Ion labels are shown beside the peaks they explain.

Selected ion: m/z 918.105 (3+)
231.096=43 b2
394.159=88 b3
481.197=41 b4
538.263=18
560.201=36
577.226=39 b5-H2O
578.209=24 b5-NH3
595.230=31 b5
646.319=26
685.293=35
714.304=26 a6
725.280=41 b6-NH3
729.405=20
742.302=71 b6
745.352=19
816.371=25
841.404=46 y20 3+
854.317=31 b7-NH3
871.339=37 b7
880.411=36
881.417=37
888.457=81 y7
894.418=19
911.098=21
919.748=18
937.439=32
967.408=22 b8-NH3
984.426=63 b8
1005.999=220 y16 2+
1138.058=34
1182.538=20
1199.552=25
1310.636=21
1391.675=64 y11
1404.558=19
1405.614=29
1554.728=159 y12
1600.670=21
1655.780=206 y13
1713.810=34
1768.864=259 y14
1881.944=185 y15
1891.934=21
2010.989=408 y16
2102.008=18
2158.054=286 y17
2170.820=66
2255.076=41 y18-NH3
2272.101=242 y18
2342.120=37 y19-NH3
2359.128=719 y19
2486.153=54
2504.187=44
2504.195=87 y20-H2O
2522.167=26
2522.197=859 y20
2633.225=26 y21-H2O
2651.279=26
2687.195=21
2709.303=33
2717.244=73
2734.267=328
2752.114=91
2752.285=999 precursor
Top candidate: TEYSNFEILTYTC(cam)NKPYNEIPR
Reliability: firm
Mods: carbamidomethylation on C13; Elemental formula: C123H182N30O40S; Calculated mass: 2751.2850 Da; Share of listed intensity explained: 80%; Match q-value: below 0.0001; Observed mass: 2751.293 Da; Stretches of unproven order: T1-E2, T12-K15, P16-R22

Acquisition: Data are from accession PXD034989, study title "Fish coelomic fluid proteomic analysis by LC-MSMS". Peptides were produced with trypsin as the protease. Spectra from timsTOF Pro.